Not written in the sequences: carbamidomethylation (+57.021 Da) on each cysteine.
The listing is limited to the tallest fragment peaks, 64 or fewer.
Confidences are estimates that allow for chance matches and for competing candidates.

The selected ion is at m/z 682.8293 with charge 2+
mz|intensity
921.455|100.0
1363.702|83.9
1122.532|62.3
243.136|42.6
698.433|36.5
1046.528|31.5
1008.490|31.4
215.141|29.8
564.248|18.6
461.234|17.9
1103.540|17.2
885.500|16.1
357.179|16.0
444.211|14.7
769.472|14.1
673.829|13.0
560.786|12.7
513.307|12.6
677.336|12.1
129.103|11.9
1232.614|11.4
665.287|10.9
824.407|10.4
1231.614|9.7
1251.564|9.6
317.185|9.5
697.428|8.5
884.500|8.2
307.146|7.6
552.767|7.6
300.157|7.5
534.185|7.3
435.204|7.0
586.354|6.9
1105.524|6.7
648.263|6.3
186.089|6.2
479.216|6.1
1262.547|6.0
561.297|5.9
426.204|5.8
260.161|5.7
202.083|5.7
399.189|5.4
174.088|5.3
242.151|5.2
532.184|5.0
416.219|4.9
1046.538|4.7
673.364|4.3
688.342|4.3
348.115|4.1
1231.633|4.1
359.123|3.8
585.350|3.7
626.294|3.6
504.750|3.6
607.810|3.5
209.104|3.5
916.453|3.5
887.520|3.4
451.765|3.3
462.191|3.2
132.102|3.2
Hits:
1) LENSPFIEQCK (99%)
Mods: only the fixed ones
Chemical formula: C59H93N15O20S
Calculated mass: 1363.6442 Da
Error: -0.1 ppm
Explained intensity: 53%
Bond coverage: 9 of 10
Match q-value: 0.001
Residues whose order the peaks leave open: C10-K11
Peak annotations: y1-H2O = 129.103 | internal NS-CO = 174.088 | internal NS = 202.083 | a2 = 215.141 | b2 = 243.136 | y2 = 307.146 | b3 = 357.179 | a4 = 416.219 | b4-H2O = 426.204 | y3 = 435.204 | b4 = 444.211 | y7++ = 461.234 | y8++ = 504.750 | y9-H2O++ = 552.767 | y4 = 564.248 | y10++ = 626.294 | precursor-H2O++ = 673.829 | y5 = 677.336 | b6 = 688.342 | y6 = 824.407 | y7 = 921.455 | y8 = 1008.490 | y9-NH3 = 1105.524 | y9 = 1122.532 | y10 = 1251.564

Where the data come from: Sample from Diplonema papillatum. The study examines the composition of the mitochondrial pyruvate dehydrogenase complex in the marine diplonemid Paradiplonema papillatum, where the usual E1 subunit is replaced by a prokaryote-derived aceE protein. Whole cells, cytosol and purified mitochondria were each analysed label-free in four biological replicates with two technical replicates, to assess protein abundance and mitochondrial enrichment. The peptides result from digestion with trypsin. Analysis was carried out on LTQ Orbitrap Elite. Multiply charged fragments may be listed at their singly charged m/z, since the data were charge-deconvoluted.